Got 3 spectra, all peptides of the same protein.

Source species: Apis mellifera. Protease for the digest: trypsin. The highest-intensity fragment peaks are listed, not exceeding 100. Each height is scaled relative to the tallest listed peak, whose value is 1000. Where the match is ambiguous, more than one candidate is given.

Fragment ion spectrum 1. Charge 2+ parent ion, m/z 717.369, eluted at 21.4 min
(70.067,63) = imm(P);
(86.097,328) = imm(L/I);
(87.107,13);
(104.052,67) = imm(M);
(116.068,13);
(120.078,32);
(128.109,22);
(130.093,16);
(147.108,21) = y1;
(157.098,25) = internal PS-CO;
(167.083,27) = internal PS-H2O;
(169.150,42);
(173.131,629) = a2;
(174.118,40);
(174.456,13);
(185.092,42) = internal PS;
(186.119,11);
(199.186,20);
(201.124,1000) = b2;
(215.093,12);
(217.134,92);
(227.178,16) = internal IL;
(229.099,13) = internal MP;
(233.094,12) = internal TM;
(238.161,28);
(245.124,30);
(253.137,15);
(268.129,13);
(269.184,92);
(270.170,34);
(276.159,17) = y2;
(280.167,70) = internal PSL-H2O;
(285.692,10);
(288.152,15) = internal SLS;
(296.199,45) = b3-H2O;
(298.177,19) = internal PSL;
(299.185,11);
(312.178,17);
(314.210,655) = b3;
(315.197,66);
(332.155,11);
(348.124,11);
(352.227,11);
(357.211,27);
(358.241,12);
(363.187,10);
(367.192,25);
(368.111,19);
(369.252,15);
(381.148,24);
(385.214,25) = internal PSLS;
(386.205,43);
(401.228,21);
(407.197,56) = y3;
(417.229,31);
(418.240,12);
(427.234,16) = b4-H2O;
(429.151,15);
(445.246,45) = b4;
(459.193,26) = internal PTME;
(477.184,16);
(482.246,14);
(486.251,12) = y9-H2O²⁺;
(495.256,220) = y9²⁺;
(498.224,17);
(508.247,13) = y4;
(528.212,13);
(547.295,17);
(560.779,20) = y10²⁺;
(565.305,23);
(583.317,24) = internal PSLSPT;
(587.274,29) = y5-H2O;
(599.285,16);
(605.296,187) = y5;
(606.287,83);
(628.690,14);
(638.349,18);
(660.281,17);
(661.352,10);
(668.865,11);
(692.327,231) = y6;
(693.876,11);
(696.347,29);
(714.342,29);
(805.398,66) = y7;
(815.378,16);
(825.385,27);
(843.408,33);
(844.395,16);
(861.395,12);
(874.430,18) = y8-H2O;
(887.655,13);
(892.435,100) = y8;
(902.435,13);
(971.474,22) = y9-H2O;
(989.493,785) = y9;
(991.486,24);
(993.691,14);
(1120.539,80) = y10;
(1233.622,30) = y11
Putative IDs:
* SILMPSLSPTMEK (confidence 99%)

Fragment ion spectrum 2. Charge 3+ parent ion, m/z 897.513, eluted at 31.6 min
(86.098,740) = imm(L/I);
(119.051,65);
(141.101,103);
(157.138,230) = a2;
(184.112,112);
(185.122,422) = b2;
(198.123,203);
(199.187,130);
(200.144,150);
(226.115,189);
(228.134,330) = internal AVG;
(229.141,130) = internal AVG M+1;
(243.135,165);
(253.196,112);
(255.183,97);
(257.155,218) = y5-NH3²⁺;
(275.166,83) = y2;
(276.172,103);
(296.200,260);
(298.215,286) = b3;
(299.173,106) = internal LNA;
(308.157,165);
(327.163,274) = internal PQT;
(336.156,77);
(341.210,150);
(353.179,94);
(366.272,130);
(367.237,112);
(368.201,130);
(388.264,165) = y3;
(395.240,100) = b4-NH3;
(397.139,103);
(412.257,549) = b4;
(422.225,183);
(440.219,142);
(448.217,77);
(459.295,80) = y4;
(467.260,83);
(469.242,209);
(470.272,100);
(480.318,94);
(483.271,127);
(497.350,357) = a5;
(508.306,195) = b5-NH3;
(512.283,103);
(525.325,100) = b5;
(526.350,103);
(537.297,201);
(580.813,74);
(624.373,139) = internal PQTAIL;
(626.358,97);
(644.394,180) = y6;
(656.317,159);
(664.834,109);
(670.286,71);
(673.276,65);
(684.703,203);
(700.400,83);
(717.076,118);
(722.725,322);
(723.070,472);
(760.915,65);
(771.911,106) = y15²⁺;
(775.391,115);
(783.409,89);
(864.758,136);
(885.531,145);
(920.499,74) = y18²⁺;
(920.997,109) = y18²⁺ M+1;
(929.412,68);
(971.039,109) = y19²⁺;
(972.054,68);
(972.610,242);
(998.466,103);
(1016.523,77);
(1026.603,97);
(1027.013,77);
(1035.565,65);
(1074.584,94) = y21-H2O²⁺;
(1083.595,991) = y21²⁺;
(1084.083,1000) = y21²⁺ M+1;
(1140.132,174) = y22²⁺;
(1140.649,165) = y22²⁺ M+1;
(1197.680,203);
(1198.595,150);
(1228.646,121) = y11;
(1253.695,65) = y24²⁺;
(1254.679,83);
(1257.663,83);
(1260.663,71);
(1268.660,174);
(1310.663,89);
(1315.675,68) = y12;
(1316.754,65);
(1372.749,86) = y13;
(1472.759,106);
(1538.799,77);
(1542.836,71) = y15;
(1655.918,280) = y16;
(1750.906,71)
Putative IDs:
* AIINLPQTAILAVGSGREELNAALQK (confidence 99%)

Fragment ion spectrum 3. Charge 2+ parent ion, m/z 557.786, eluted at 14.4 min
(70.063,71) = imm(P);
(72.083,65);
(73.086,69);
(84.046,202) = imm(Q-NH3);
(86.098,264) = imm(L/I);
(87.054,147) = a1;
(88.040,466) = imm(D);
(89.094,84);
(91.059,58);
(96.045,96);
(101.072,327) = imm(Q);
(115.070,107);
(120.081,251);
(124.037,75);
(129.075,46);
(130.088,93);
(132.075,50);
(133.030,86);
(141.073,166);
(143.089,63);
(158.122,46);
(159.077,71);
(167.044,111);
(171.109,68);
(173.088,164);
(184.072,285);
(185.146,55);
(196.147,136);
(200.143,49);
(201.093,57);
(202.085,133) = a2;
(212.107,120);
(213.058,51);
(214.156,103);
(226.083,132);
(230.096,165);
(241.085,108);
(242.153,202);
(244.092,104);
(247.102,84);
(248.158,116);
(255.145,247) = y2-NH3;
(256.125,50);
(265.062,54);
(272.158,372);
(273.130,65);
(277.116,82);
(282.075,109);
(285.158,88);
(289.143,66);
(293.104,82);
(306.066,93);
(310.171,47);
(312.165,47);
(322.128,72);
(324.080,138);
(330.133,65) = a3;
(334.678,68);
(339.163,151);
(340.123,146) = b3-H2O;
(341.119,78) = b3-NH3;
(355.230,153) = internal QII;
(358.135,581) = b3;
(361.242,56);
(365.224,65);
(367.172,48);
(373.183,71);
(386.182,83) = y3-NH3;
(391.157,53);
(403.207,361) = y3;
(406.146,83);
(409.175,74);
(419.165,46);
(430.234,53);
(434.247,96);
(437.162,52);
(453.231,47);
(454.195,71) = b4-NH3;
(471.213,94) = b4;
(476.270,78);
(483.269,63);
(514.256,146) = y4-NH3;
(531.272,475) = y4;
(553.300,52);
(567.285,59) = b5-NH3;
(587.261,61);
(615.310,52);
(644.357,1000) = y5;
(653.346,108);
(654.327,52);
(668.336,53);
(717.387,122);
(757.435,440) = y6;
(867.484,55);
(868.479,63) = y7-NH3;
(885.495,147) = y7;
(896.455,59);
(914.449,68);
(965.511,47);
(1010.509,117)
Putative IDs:
* NDQIIQMPR (confidence 99%)

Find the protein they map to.
Dihydrolipoamide acetyltransferase component of pyruvate dehydrogenase complex (551631, A0A7M7R8J0).

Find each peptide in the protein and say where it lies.
SILMPSLSPTMEK (47-59), NDQIIQMPR (469-477), AIINLPQTAILAVGSGREELNAALQK (547-572).

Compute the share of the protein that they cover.
Covered residues: 48/622 (8%).